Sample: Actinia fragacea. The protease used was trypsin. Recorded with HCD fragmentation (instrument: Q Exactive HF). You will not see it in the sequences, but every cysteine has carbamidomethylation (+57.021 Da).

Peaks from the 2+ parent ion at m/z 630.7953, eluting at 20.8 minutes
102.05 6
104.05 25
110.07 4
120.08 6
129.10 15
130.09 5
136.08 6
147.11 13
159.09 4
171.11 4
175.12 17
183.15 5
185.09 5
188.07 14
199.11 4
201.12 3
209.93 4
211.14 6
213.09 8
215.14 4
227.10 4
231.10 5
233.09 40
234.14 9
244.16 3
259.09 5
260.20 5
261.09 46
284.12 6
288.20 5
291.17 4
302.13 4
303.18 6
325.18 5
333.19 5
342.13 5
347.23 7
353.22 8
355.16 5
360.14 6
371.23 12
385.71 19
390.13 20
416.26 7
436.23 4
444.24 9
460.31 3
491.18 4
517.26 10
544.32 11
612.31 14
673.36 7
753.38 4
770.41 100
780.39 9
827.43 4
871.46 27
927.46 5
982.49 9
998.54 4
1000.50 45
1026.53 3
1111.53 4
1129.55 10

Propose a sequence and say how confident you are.
MEETPEQIQR [99%]

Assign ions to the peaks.
102.05 = imm E, 104.05 = imm M, 171.11 = internal TP-CO, 175.12 = y(1), 199.11 = internal TP, 213.09 = internal ET-H2O, 227.10 = internal PE, 231.10 = internal ET, 233.09 = a(2), 259.09 = internal EE, 261.09 = b(2), 303.18 = y(2), 342.13 = internal EET-H2O, 355.16 = internal PEQ, 360.14 = internal EET, 385.71 = y(6)^2, 390.13 = b(3), 416.26 = y(3), 436.23 = y(7)^2, 491.18 = b(4), 544.32 = y(4), 673.36 = y(5), 753.38 = y(6)-NH3, 770.41 = y(6), 871.46 = y(7), 982.49 = y(8)-H2O, 1000.50 = y(8), 1111.53 = y(9)-H2O, 1129.55 = y(9)

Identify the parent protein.
D-amino-acid oxidase-like (LOC116308633, A0A6P8JBA3, Actinia tenebrosa), residues 108 to 117.